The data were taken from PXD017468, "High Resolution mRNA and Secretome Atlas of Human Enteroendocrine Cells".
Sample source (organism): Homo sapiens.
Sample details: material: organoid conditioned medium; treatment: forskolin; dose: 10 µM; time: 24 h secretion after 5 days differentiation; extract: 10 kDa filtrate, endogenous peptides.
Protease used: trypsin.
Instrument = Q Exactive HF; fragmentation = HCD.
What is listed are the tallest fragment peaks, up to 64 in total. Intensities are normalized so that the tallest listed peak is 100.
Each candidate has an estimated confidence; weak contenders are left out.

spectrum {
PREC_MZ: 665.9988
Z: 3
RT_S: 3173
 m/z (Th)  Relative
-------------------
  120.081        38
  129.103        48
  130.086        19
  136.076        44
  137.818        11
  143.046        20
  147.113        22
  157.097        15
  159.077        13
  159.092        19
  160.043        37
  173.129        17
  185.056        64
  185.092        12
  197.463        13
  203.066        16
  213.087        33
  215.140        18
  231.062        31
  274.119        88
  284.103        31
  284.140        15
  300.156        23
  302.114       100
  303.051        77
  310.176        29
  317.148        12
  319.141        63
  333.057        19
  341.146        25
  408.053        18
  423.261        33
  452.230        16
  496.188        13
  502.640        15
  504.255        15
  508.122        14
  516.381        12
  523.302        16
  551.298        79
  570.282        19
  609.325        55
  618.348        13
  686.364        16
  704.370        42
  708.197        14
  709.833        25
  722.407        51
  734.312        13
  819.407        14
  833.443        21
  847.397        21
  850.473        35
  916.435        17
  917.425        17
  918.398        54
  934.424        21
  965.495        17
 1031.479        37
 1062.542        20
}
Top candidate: DDPSRYISPDQLADLYK
ID confidence: 0.99
Mods: none
Calculated mass: 1994.9585 Da
Mass error: +8.0 ppm
Protein: Alpha-enolase (ENO1, P06733)
Protein's organism: Homo sapiens
Measured neutral mass: 1994.975 Da
Cleavage: one end was not made by the enzyme
Stretches of unproven order: P3-Y6, A13-D14
Annotation: y1-H2O+ 129.103; y1-NH3+ 130.086; imm. Y 136.076; y1+ 147.113; a2+ 203.066; b2+ 231.062; int LAD 300.156; y2+ 310.176; int PDQ 341.146; y3+ 423.261; int PSRY 504.255; y5+ 609.325; int PSRYIS 704.370; y6+ 722.407; b6+ 734.312; y7-NH3+ 833.443; b7+ 847.397; y7+ 850.473; b16-H2O++ 916.435; b8+ 934.424; y8+ 965.495; b9+ 1031.479; y9+ 1062.542